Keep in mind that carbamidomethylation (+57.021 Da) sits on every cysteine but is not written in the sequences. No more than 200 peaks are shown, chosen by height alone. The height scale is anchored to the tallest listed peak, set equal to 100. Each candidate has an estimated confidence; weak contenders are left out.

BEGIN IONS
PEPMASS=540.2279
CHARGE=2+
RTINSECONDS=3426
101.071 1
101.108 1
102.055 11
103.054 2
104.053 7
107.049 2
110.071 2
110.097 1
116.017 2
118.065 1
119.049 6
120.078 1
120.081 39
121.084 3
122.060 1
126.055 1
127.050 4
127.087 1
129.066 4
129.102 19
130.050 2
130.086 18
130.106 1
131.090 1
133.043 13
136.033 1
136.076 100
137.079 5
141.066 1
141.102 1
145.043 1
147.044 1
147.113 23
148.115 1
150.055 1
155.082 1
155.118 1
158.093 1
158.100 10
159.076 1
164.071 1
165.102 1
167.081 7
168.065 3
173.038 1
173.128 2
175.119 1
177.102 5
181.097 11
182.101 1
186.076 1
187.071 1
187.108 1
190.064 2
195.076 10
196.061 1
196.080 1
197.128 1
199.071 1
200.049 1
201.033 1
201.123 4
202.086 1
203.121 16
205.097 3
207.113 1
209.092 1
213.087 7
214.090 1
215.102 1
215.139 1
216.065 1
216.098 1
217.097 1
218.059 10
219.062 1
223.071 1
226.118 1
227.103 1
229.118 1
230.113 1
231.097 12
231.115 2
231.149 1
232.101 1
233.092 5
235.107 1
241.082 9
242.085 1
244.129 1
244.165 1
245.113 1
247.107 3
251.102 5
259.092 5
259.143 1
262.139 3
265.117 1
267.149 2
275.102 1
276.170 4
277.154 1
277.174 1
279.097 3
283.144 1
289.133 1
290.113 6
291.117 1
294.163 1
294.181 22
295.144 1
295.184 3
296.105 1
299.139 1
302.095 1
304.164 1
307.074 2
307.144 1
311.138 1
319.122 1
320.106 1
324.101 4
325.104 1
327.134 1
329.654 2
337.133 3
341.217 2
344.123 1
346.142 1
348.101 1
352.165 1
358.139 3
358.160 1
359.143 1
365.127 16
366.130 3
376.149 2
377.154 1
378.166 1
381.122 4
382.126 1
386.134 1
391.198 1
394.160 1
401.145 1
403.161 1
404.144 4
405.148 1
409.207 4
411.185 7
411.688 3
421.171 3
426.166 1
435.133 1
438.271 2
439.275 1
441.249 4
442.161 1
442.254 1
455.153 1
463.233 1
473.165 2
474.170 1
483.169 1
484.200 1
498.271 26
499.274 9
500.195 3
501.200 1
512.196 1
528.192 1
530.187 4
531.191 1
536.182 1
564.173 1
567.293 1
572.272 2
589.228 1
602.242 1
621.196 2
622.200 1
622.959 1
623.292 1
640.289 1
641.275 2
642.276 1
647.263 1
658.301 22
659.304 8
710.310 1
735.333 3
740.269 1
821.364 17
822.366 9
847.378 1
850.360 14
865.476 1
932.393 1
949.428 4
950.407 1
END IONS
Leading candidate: EEYCGFFK
Match probability: 99%
PTMs: only the fixed ones
Elemental formula: C50H66N10O15S
Monoisotopic mass: 1078.4430 Da
Error: -1.6 ppm
Intensity explained: 65%
Bond coverage: 7 of 7
From protein: Bm10631 (17DIII, Q71TT6)
Organism: Brugia malayi
Stretches of unproven order: none
Matched peaks:
y1+: 147.113
y2+: 294.181
y3+: 441.249
y4+: 498.271
y5+: 658.301
y5++: 329.654
y6+: 821.364
y6++: 411.185
y7+: 950.407
b2+: 259.092
y1-H2O+: 129.102
y1-NH3+: 130.086
y2-H2O+: 276.170
y2-NH3+: 277.154
y5-NH3+: 641.275
y7-H2O+: 932.393
b2-H2O+: 241.082
b3-H2O+: 404.144
b4-H2O+: 564.173
b5-H2O+: 621.196
a1+: 102.055
a2+: 231.097
a3+: 394.160
GF-CO internal: 177.102
CG-CO internal: 190.064
GF internal: 205.097
CG internal: 218.059
FF-CO internal: 267.149
FF internal: 295.144
YC-CO internal: 296.105
YC internal: 324.101
GFF internal: 352.165
CGF internal: 365.127
YCG internal: 381.122
CGFF internal: 512.196
YCGF internal: 528.192
immonium K: 101.108
immonium F: 120.081
immonium C(cam): 133.043
immonium Y: 136.076
immonium F iso1: 121.084
y1-H2O+ iso1: 130.106
y1-NH3+ iso1: 131.090
immonium Y iso1: 137.079
y1+ iso1: 148.115
CG internal iso1: 219.062
a2+ iso1: 232.101
b2-H2O+ iso1: 242.085
y2-H2O+ iso1: 277.174
y2+ iso1: 295.184
YC internal iso1: 325.104
CGF internal iso1: 366.130
YCG internal iso1: 382.126
b3-H2O+ iso1: 405.148
y6++ iso1: 411.688
y3+ iso1: 442.254
y4+ iso1: 499.274
b5-H2O+ iso1: 622.200
y5-NH3+ iso1: 642.276
y5+ iso1: 659.304
y6+ iso1: 822.366

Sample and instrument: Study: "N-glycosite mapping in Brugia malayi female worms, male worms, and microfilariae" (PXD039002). The biological source of the sample is Brugia malayi. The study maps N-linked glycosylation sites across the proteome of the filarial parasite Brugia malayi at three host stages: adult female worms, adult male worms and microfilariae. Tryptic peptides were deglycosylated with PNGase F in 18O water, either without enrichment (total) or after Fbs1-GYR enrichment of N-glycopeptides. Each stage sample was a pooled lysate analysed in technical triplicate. Sample conditions: material: microfilariae; time: microfilariae; treatment: PNGase F deglycosylation in 18O water; extract: total tryptic peptides (no enrichment). The proteins underwent trypsin digestion. For these measurements the instrument was Q Exactive and fragmentation was done by HCD.